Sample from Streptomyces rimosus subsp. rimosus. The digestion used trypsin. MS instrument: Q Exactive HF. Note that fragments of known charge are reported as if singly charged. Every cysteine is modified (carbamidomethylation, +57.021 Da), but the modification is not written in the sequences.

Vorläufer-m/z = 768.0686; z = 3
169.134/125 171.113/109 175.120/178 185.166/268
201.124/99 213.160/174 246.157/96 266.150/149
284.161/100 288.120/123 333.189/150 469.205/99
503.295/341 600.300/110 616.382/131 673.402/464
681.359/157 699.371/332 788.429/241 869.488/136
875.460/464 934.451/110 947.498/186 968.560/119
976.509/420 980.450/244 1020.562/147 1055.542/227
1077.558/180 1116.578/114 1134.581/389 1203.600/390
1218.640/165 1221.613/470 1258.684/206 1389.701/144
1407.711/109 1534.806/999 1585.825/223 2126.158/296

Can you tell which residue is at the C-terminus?
Arginine, symbol R.

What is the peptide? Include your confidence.
VLSEAAGAPVSVSGTTSDGLGLTGR - very strong

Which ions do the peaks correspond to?
171.113: int(GL), 175.120: y1+, 185.166: a2+, 201.124: int(LS), 213.160: b2+, 266.150: int(PVS-H2O), 284.161: int(PVS), 288.120: int(SEA), 333.189: y3+, 503.295: y5+, 616.382: y6+, 673.402: y7+, 681.359: b8-H2O+, 699.371: b8+, 788.429: y8+, 875.460: y9+, 976.509: y10+, 1077.558: y11+, 1116.578: y12-H2O+, 1134.581: y12+, 1203.600: y13-H2O+, 1221.613: y13+, 1389.701: y15-H2O+, 1407.711: y15+, 1585.825: y17-H2O+

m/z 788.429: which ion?
The peak at m/z 788.429 comes from y8+, that is, the last 8 residues (DGLGLTGR), charge 1+.

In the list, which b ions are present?
b2 and b8.